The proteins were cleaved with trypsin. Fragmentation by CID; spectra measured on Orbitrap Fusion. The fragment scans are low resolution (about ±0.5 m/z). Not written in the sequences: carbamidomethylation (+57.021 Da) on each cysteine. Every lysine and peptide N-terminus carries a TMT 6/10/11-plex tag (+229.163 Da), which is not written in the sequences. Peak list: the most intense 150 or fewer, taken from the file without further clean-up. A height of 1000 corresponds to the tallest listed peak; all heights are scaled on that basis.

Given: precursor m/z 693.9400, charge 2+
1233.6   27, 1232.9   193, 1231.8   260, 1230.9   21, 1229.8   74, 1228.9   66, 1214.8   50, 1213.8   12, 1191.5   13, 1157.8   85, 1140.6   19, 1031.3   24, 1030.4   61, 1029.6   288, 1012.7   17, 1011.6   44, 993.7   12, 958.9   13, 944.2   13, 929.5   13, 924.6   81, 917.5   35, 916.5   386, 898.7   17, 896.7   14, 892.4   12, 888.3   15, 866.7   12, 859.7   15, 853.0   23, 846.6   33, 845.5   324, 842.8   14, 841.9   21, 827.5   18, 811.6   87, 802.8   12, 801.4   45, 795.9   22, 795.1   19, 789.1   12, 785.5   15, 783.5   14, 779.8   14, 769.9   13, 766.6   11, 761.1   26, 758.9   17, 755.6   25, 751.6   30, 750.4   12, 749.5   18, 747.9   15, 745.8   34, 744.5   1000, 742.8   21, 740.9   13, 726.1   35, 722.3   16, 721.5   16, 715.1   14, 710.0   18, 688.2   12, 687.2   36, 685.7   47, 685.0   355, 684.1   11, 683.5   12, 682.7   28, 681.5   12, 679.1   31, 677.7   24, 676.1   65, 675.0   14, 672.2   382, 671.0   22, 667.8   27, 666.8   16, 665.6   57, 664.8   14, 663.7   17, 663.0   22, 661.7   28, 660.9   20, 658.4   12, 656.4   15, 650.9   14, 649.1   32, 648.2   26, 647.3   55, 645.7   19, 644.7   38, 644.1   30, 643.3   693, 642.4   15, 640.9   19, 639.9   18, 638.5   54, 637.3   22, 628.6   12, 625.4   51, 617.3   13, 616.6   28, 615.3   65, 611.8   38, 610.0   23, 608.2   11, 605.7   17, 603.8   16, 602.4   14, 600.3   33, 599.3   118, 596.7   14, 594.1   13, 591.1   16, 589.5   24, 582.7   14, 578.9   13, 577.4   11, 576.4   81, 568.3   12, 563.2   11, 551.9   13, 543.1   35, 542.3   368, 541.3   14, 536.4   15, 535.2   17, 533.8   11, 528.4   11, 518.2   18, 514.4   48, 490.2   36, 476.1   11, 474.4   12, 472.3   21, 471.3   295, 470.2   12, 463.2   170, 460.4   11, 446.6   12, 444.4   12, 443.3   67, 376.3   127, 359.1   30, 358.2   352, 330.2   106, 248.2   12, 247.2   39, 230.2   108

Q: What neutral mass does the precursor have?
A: The m/z less the proton mass (1.00728), all multiplied by 2, is 1385.865 Da.

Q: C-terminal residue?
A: Lysine, i.e. K.

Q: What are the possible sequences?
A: QLATPALSK
Confidence: very high

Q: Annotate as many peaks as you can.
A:
* 330.2 = a1
* 358.2 = b1
* 359.1 = b1 isotope
* 376.3 = y1
* 443.3 = a2
* 463.2 = y2
* 471.3 = b2
* 472.3 = b2 isotope
* 514.4 = a3
* 542.3 = b3
* 543.1 = b3 isotope
* 576.4 = y3
* 577.4 = y3 isotope
* 615.3 = a4
* 625.4 = b4-18
* 643.3 = b4
* 685.0 = prec-18^2+
* 744.5 = y5
* 811.6 = b6
* 845.5 = y6
* 846.6 = y6 isotope
* 916.5 = y7
* 917.5 = y7 isotope
* 924.6 = b7
* 1029.6 = y8

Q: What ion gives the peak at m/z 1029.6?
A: The ion at m/z 1029.6 is y8, corresponding to the last 8 residues (LATPALSK), charge 1+.

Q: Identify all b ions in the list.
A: b1, b2, b3, b4, b6 and b7.

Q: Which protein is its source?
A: Narbonolide/10-deoxymethynolide synthase PikA1 (PAPYR_8948, A0ABQ8U9J5), residues 14935 to 14943.